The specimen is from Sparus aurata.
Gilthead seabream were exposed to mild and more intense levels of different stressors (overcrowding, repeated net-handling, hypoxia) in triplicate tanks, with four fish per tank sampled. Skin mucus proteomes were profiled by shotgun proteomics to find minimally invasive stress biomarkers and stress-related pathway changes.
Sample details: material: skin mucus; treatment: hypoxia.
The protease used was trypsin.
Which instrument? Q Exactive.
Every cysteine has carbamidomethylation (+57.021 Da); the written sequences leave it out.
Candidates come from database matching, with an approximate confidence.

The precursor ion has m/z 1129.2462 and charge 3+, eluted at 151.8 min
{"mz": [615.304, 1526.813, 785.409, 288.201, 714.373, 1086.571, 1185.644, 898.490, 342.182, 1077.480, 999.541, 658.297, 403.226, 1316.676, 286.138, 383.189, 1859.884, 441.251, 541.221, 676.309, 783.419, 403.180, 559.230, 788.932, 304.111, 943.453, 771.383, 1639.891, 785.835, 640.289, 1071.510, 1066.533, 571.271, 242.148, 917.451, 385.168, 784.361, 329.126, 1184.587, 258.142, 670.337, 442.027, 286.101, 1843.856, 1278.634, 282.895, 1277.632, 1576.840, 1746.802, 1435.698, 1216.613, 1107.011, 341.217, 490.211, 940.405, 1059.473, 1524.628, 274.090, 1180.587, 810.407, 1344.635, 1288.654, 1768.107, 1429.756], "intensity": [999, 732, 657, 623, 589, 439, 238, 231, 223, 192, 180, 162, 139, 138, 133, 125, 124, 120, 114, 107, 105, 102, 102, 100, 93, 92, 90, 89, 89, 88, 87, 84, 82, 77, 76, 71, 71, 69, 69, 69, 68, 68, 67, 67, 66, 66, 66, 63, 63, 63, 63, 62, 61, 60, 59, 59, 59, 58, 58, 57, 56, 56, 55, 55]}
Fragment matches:
y5+ 615.30
y14+ 1526.81
y7+ 785.41
y2+ 288.20
y6+ 714.37
y10+ 1086.57
y11+ 1185.64
y8+ 898.49
int PLM 342.18
b10+ 1077.48
y9+ 999.54
b7-H2O+ 658.30
y3+ 403.23
y12+ 1316.68
int AVD 286.14
int PAVD 383.19
b18+ 1859.88
int PLMV 441.25
b7+ 676.31
b4+ 403.18
b6-H2O+ 559.23
b3+ 304.11
b8-H2O+ 771.38
y15+ 1639.89
int LQ 242.15
b9+ 917.45
b4-H2O+ 385.17
int CPA 329.13
b3-H2O+ 286.10
b17+ 1746.80
int VLQ 341.22
b5+ 490.21
b10-H2O+ 1059.47
b13+ 1344.64
y13+ 1429.76
Top candidate: SSEVSSVLQCPAVDSSLLPLMVSTLAVPDDLR
P(correct): 99%
Calculated mass: 3384.7157 Da
Error: +0.3 ppm
Neutral mass: 3384.717 Da
Stretches of unproven order: S1-E3, S6-V7, L8-Q9, P11-V13, D14-L17, P28-D29, L31-R32